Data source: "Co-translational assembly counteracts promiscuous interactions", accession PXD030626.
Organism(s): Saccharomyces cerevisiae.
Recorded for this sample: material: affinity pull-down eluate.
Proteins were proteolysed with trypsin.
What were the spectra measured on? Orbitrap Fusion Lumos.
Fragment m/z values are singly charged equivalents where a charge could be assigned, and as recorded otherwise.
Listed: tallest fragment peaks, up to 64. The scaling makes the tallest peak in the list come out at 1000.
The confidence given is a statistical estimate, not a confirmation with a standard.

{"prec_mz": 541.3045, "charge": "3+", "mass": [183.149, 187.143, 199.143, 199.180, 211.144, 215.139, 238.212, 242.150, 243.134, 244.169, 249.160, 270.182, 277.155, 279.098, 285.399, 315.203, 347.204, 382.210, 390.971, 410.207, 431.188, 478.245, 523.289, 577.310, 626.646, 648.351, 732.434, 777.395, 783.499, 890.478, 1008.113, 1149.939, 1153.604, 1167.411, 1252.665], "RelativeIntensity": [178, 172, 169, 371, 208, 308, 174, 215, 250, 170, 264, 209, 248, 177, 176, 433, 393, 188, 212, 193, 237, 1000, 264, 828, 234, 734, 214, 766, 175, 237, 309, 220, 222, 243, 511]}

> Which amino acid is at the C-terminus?
Arginine, symbol R.

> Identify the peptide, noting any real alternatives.
LYTIQLLEAVMATR [confident]

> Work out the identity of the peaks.
y4 at 478.245, y5 at 577.310, y7 at 777.395, y6 at 648.351, y3 at 347.204, internal-TI at 215.139, a2 at 249.160, internal-LE at 243.134, b2 at 277.155, y8 at 890.478, internal-IQ at 242.150, b6 at 732.434, internal-TI-CO at 187.143

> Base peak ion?
m/z 478.245 corresponds to y4, i.e. the last 4 residues (MATR), charge 1+.

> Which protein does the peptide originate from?
Intracellular protein transport protein USO1 (USO1, P25386), residues 159 to 172.

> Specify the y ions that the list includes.
y3, y4, y5, y6, y7 and y8.

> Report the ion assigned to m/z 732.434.
m/z 732.434 corresponds to b6, i.e. the first 6 residues (LYTIQL), charge 1+.